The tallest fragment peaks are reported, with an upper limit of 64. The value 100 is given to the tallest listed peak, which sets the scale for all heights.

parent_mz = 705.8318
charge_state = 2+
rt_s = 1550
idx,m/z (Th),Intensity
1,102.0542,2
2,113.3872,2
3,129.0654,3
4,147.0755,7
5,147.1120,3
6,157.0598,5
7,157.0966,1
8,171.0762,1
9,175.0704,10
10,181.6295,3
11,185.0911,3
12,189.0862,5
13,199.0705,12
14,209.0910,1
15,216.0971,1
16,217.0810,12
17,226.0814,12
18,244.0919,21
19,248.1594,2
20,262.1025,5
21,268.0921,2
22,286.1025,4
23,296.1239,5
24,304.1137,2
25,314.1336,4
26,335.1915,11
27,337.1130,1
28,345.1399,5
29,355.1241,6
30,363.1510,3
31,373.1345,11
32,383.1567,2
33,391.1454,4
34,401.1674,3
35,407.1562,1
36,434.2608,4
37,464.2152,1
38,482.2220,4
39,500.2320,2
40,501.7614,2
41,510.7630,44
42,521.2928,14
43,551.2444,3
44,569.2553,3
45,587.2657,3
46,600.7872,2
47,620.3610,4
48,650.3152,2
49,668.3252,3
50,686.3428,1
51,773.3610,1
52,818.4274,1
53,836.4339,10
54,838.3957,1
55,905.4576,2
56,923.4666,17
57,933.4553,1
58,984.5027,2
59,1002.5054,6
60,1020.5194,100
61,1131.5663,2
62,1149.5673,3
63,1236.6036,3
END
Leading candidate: SSSEPSESVSVSTK
How sure: 0.99
Could also be: -
PTMs: none | Theoretical neutral mass: 1409.6522 Da | Cleavages seen: 11 of 13 | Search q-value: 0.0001 | Observed mass: 1409.649 Da | Cleavage: one end was not made by the enzyme | Stretches of unproven order: E7-S8
Fragment matches: 147.1120 = y1, 248.1594 = y2, 335.1915 = y3, 434.2608 = y4, 521.2928 = y5, 620.3610 = y6, 836.4339 = y8, 923.4666 = y9, 1020.5194 = y10, 510.7630 = y10^2, 1149.5673 = y11, 1236.6036 = y12, 175.0704 = b2, 262.1025 = b3, 391.1454 = b4, 818.4274 = y8-H2O, 905.4576 = y9-H2O, 1002.5054 = y10-H2O, 501.7614 = y10-H2O^2, 157.0598 = b2-H2O, 244.0919 = b3-H2O, 373.1345 = b4-H2O, 147.0755 = a2, 363.1510 = a4, 157.0966 = int PS-CO, 171.0762 = int ST-H2O, 185.0911 = int PS, 189.0862 = int ST, 199.0705 = int SE-H2O, 217.0810 = int SE, 286.1025 = int SSE-H2O, 296.1239 = int SEP-H2O, 304.1137 = int SSE, 314.1336 = int SEP, 401.1674 = int SSEP, 500.2320 = int PSESV, 587.2657 = int PSESVS, 102.0542 = E immonium

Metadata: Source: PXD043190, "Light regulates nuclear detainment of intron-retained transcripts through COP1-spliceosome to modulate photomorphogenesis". The origin of the sample is Arabidopsis thaliana. Sample conditions: genotype: DCS3 overexpression (HA tag); treatment: immunoprecipitation bait DCS3 (HA tag). Cleavage enzyme: trypsin. Recorded with HCD fragmentation (instrument: Orbitrap Fusion).